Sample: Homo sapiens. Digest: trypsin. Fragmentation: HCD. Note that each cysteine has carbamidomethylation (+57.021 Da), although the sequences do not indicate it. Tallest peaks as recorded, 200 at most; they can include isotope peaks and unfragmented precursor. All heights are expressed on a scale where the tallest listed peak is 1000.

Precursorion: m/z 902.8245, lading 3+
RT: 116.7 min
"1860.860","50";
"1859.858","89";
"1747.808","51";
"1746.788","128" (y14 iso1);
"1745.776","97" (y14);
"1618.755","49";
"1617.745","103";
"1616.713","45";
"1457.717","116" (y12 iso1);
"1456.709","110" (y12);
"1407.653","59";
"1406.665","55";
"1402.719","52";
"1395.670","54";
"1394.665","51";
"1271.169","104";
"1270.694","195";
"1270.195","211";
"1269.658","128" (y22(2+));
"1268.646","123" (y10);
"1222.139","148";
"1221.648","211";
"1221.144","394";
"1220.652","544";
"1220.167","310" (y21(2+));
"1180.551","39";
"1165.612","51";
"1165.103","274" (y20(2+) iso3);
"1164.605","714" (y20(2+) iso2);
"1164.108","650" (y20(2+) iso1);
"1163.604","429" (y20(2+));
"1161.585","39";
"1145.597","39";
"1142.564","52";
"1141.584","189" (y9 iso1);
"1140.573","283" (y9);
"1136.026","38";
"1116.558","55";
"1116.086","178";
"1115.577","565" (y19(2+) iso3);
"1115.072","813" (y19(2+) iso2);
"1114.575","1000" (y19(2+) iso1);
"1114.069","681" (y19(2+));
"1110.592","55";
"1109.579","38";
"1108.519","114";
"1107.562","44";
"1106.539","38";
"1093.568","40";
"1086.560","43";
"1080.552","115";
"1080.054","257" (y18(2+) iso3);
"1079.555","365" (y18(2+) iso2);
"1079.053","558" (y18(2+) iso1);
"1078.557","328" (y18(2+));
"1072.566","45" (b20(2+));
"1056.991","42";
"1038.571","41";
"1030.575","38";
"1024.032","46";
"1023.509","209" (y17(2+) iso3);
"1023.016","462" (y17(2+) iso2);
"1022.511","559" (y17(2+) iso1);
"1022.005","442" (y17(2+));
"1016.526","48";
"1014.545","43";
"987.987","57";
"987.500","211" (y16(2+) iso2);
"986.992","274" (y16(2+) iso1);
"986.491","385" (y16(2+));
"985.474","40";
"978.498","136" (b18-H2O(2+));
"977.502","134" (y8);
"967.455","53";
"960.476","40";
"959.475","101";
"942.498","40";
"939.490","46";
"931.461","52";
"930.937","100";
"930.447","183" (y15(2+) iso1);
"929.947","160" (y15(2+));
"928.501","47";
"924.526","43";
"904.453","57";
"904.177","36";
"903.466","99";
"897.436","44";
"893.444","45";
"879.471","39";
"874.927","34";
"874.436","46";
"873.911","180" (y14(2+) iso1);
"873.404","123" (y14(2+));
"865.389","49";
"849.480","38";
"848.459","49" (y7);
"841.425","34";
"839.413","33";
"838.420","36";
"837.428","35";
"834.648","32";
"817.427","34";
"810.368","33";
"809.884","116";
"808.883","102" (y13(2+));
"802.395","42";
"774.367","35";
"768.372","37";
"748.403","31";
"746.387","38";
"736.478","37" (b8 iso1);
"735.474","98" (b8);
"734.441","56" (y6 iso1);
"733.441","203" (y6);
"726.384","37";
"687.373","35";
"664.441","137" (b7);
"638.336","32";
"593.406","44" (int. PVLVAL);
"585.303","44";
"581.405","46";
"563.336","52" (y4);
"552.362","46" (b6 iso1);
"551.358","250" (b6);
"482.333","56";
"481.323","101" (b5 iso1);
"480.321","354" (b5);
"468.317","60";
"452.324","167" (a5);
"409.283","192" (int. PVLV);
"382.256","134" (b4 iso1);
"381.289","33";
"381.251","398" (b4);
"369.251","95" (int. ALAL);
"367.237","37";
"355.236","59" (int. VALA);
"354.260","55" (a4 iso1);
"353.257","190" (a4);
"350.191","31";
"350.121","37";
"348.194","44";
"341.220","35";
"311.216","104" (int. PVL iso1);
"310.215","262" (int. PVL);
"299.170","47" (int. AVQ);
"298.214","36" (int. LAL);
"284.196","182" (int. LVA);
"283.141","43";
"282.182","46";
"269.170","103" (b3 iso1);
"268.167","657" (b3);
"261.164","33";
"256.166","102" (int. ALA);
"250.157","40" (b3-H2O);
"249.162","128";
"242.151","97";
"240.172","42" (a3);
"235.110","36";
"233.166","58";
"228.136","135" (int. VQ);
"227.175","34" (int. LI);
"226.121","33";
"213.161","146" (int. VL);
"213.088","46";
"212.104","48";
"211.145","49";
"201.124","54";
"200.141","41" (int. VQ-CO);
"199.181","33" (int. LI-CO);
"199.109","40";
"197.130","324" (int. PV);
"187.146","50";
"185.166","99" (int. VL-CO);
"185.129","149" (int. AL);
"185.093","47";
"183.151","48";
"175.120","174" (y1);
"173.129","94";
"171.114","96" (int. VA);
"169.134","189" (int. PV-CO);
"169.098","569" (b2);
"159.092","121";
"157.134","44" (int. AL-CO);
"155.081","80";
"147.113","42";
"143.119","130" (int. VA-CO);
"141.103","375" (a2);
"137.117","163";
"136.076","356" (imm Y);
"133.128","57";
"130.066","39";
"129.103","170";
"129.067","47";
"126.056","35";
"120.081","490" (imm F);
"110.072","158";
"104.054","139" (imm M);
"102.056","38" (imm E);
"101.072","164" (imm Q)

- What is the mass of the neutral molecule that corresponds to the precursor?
  From (m/z − 1.00728) × 3 we get 2705.452 Da.

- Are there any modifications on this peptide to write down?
  No reportable modification.

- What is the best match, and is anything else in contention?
  APVLVALALIECGMKYEDAVQFIR
Posterior probability: 0.99

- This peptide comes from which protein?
  Protein tyrosine phosphatase type IVA 2 (PTP4A2, Q12974), residues 108 to 131.

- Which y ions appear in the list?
  y1, y4, y6, y7, y8, y9, y10, y12, y13, y14, y15, y16, y17, y18, y19, y20, y21 and y22.